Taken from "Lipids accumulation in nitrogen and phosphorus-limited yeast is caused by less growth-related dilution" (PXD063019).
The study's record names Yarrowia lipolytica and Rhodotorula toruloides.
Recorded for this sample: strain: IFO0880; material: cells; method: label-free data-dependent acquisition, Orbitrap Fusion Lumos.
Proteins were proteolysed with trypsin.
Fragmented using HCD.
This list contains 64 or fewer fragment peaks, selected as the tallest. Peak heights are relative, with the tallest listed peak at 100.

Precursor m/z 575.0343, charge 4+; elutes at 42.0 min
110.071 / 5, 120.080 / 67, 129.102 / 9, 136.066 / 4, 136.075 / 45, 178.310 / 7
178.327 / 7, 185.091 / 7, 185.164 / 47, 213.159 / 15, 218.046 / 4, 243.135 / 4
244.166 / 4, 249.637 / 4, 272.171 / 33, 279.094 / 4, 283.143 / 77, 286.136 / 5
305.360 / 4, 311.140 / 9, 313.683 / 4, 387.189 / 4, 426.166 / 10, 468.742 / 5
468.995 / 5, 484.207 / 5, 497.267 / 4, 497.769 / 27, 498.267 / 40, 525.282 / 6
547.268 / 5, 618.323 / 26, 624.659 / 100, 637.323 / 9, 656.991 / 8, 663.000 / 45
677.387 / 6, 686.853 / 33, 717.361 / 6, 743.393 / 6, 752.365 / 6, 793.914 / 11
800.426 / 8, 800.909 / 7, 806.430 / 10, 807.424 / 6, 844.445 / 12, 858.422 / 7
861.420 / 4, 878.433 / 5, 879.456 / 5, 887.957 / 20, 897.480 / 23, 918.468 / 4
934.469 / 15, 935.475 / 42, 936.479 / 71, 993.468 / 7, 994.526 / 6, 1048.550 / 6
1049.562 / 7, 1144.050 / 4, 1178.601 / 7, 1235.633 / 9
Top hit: FYDPSTTIHGPSPPSSKPEPR
Assignment confidence: 99%
Modified residues: none
Elemental formula: C103H153N27O33
Calculated mass: 2296.1124 Da
Precursor mass error: -1.9 ppm
Bonds covered: 15 of 20
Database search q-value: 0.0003
From protein: Ubiquitin-related modifier 1 (FGENESH: predicted gene_17.71, A0A0K3CRM3)
Protein positions: 31-51
Measured neutral mass: 2296.108 Da
Annotated peaks:
110.071 / 5 immonium H, 120.080 / 67 immonium F, 129.102 / 9 unknown, 136.066 / 4 unknown, 136.075 / 45 immonium Y, 178.310 / 7 unknown
178.327 / 7 unknown, 185.091 / 7 internal PS, 185.164 / 47 unknown, 213.159 / 15 unknown, 218.046 / 4 unknown, 243.135 / 4 unknown
244.166 / 4 unknown, 249.637 / 4 y4^2+, 272.171 / 33 y2, 279.094 / 4 unknown, 283.143 / 77 a2, 286.136 / 5 unknown
305.360 / 4 unknown, 311.140 / 9 b2, 313.683 / 4 y5^2+, 387.189 / 4 internal PSTT, 426.166 / 10 b3, 468.742 / 5 y18^4+
468.995 / 5 y18^4+ isotope, 484.207 / 5 unknown, 497.267 / 4 unknown, 497.769 / 27 y9^2+, 498.267 / 40 y4, 525.282 / 6 unknown
547.268 / 5 unknown, 618.323 / 26 y12^2+, 624.659 / 100 y18^3+, 637.323 / 9 unknown, 656.991 / 8 unknown, 663.000 / 45 y19^3+
677.387 / 6 unknown, 686.853 / 33 y13^2+, 717.361 / 6 y20^3+, 743.393 / 6 y14^2+, 752.365 / 6 unknown, 793.914 / 11 y15^2+
800.426 / 8 y7, 800.909 / 7 unknown, 806.430 / 10 unknown, 807.424 / 6 unknown, 844.445 / 12 y16^2+, 858.422 / 7 unknown
861.420 / 4 unknown, 878.433 / 5 unknown, 879.456 / 5 unknown, 887.957 / 20 y17^2+, 897.480 / 23 y8, 918.468 / 4 unknown
934.469 / 15 unknown, 935.475 / 42 unknown, 936.479 / 71 y18^2+, 993.468 / 7 unknown, 994.526 / 6 y9, 1048.550 / 6 unknown
1049.562 / 7 unknown, 1144.050 / 4 unknown, 1178.601 / 7 unknown, 1235.633 / 9 y12